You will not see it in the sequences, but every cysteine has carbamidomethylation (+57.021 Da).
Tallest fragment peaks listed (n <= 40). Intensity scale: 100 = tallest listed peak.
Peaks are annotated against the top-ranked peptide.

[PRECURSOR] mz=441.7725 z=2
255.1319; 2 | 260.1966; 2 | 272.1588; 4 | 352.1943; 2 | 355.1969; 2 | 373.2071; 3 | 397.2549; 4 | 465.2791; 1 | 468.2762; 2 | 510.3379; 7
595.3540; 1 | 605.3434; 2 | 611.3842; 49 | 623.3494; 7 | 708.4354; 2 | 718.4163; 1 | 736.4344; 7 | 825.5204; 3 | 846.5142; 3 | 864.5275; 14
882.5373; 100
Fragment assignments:
  260.1966 y2
  397.2549 y3
  510.3379 y4
  611.3842 y5
  825.5204 y6
  272.1588 b2
  373.2071 b3
  623.3494 b5
  736.4344 b6
  255.1319 b2-17
  355.1969 b3-18
  468.2762 b4-18
  605.3434 b5-18
  718.4163 b6-18
  595.3540 a5
  708.4354 a6
  882.5373 parent
  352.1943 int TLH
  465.2791 int TLHI
Matches:
1. GK[hydroxyisobutyryl]TLHIK (confidence 90%)
Monoisotopic mass: 881.5335 Da; Mass error: -3.4 ppm; Backbone bonds with an ion: 6 of 6; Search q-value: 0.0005

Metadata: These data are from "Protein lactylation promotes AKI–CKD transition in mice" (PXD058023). Derived from Mus musculus. Recorded for this sample: material: kidney. The peptides come from proteins digested with trypsin. The instrument in this experiment was timsTOF Pro. The peak lists were processed by MaxQuant, which moves fragments of known charge to their 1+ m/z.